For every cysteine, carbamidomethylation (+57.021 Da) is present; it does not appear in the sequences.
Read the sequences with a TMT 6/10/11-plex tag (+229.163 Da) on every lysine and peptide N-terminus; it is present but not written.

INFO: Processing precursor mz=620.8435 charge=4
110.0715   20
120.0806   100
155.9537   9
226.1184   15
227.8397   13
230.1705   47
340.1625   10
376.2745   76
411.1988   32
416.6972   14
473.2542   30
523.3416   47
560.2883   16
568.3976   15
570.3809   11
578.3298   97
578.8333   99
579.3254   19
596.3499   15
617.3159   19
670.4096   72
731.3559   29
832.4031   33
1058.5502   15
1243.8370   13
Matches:
1. NSEGNTILQTPQNAIFFK (90%)
Chemical formula: C106[13C]8H180N26[15N]2O33 | Calculated mass: 2479.3477 Da | Matched intensity: 59% | Cleavages seen: 8 of 17 | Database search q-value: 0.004 | Measured neutral mass: 2479.345 Da | Order not shown by the fragments: N1-E3, Q9-I15
Assignments: y1 +K = 376.27 | y2 +F = 523.34 | y3 +F = 670.41 | b3 +NSE = 560.29 | b4 +G = 617.32 | b5 +N = 731.36 | b6 +T = 832.40 | b8 +IL = 1058.55 | PQ internal = 226.12 | PQN internal = 340.16 | PQNA internal = 411.20 | F immonium = 120.08 | intact tag = 230.17

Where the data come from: The sample derives from Homo sapiens. Sample details: material: vitreous humor. Digestion: trypsin. Tandem mass spectra were obtained on Orbitrap Exploris 480 by means of HCD fragmentation.